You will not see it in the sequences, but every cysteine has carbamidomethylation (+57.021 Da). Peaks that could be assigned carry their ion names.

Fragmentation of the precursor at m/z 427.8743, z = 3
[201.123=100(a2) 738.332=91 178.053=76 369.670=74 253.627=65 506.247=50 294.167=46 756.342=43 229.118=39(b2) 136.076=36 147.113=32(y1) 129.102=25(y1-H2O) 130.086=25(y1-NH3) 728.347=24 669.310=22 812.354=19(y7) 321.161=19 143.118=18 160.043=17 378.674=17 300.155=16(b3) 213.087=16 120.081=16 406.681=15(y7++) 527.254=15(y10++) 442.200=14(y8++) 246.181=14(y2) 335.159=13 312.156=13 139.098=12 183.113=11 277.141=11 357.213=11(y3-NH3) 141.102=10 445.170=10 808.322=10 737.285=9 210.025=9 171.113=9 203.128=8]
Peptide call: DLAVAGPEMQVK, carrying an aluminium ion in place of three protons (+23.958 Da) at an undetermined site
Certainty: 0.90
Alternatives: -
Source protein: Major vault protein (MVP, Q14764)
Position in protein: 809-820

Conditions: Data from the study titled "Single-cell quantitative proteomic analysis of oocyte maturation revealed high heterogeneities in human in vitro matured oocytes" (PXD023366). The sample originates from Homo sapiens. Sample conditions: material: oocyte (single cell); time: metaphase II; treatment: in vitro maturation. Protease used: trypsin. The instrument was Q Exactive HF, and the fragmentation method was HCD.